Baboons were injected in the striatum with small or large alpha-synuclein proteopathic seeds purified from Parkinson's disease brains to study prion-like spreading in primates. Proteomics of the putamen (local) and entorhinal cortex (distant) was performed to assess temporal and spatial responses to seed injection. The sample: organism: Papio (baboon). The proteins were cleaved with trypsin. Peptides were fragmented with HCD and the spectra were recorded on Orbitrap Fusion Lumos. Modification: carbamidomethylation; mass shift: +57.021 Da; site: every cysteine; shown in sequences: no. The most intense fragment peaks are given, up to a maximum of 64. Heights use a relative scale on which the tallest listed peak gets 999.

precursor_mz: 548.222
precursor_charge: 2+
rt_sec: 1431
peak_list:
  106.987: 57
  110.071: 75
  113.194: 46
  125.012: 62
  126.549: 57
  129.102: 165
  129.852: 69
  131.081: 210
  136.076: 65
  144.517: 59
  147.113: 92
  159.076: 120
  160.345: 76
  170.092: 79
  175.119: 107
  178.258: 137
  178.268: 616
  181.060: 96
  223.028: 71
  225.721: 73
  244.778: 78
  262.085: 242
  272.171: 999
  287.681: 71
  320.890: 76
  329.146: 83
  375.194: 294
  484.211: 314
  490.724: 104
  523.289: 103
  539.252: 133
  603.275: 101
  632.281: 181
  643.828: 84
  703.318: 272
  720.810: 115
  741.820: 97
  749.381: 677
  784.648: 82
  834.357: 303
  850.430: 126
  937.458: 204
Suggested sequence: unidentified
Observed mass: 1094.429 Da